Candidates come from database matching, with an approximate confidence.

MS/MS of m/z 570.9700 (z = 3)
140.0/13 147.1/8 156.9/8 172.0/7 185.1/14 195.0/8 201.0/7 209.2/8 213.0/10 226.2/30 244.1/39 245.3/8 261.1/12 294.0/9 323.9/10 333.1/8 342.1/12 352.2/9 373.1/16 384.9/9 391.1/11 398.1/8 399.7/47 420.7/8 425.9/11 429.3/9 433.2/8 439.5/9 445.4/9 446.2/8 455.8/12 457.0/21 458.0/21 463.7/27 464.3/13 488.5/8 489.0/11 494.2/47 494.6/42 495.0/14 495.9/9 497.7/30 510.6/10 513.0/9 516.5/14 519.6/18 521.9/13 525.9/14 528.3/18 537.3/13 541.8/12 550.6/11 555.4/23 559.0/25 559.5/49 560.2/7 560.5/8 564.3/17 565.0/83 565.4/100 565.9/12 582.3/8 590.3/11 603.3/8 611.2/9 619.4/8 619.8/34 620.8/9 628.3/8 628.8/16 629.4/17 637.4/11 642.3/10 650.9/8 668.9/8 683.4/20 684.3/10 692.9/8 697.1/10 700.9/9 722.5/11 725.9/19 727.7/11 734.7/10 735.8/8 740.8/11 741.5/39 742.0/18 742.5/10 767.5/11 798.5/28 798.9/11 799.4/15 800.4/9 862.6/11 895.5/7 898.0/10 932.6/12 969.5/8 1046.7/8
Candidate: ETPKAEEKPAKEEPK (very high, 99%)
Monoisotopic mass: 1709.8836 Da | Precursor mass error: +2.7 ppm | Bond coverage: 6 of 14 | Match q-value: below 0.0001 | Source protein: Large ribosomal subunit protein uL24 (rpl24, A9A5I4) | Species: Nitrosopumilus maritimus | Order not shown by the fragments: E1-T2, P3-E7, P9-E12
Matched peaks: 147.1 y1, 226.2 y2-H2O, 244.1 y2, 373.1 y3, 399.7 y7 2+, 463.7 y8 2+, 494.6 y13 3+, 528.3 y9 2+ or y14 3+, 565.0 p-H2O 3+, 619.4 y11-H2O 2+, 628.3 y11 2+ or a6, 734.7 b13 2+, 740.8 y13 2+, 798.5 y7, 895.5 b8-H2O

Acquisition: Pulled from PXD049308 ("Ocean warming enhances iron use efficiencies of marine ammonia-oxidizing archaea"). Origin (species): Nitrosopumilus maritimus SCM1. The study asks how growth temperature and iron availability interact to shape iron requirements and iron use efficiency in the marine ammonia-oxidizing archaeon Nitrosopumilus maritimus SCM1. Cultures were grown at 23, 27 and 32 °C under low-iron (250 nM) and high-iron (1.25 µM) conditions, and whole-cell proteomes were compared. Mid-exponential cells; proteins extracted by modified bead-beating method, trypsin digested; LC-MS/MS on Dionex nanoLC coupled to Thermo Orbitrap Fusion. Sample details: strain: SCM1; material: whole cells; medium: trace metal clean medium with 1 mM ammonia. Digestion: trypsin. The instrument was Orbitrap Fusion. Low-resolution MS/MS; allow 0.5 m/z on fragment masses.